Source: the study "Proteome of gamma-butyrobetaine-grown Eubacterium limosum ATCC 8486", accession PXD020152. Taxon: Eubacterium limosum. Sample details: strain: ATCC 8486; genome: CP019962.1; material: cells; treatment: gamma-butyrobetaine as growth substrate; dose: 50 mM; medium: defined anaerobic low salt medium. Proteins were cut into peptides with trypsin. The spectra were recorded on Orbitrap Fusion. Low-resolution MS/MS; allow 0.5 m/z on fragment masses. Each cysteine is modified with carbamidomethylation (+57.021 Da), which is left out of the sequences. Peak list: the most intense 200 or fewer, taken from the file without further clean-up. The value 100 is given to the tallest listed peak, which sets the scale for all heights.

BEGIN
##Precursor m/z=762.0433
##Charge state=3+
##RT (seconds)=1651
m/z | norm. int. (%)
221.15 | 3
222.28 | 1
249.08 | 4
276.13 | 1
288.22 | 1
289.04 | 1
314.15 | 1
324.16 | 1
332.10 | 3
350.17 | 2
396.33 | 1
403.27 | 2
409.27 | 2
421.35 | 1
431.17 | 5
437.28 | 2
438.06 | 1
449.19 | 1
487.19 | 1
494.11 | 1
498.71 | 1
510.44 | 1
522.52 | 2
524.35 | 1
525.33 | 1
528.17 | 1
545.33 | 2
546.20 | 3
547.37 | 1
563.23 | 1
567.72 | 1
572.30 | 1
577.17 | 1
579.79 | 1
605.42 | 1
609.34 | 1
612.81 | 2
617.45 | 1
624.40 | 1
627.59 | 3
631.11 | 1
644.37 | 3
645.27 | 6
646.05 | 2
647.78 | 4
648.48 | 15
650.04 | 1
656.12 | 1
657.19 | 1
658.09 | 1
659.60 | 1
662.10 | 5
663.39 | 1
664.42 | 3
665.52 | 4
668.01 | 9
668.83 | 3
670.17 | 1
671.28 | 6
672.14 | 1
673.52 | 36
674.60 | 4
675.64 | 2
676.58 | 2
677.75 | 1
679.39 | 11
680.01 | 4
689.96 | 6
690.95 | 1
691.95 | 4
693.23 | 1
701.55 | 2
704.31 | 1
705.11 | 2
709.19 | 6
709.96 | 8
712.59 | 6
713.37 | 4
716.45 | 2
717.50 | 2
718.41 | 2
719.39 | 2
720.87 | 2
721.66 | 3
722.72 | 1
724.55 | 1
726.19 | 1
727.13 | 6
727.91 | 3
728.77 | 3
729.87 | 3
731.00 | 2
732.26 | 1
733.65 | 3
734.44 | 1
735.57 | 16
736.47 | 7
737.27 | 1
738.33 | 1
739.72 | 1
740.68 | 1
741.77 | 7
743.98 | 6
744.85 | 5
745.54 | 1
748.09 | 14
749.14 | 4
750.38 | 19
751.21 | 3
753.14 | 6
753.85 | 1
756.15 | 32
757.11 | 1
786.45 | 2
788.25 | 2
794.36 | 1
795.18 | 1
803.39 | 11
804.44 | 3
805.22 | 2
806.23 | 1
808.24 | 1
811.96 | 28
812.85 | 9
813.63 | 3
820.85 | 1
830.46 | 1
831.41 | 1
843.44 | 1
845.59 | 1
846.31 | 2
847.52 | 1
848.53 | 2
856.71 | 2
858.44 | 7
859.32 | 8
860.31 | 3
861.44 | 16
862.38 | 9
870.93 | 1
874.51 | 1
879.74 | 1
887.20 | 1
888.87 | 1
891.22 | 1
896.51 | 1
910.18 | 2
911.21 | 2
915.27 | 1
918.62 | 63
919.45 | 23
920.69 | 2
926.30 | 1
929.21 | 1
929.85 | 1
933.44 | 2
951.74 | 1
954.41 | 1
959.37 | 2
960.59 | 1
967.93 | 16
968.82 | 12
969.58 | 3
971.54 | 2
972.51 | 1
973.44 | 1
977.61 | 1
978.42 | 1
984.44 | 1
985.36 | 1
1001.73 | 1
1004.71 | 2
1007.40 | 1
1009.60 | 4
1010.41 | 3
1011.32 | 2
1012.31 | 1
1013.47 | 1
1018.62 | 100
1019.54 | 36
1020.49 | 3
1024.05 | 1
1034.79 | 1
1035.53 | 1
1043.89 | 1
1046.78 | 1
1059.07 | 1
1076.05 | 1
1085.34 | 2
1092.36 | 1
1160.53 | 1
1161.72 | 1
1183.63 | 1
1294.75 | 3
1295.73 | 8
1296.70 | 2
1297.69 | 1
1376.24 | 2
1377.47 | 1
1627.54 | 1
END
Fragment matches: a2 at 221.15 | b2 at 249.08 | y3 at 409.27 | b5-H2O at 545.33 | b6-H2O at 644.37 | y11 2+ at 647.78 | y18-H2O 3+ at 673.52 | b13-H2O 2+ or y18 3+ at 679.39 | y12 2+ at 712.59 | y13 2+ at 748.09 | precursor-H2O 3+ at 756.15 | y14 2+ at 811.96 | b8 or y15 2+ at 861.44 | y16 2+ at 918.62 | y17 2+ at 967.93 | y18 2+ at 1018.62 | y11 at 1294.75
Call: TFTVNVQAEAVQSDHFTPHR (probable)
PTMs: none; Chemical formula: C100H150N30O32; Theoretical neutral mass: 2283.1032 Da; Precursor error: +2.1 ppm; Backbone bonds with an ion: 8 of 19; Measured neutral mass: 2283.108 Da; Order not shown by the fragments: T1-F2, N5-V6, A10-T17, P18-R20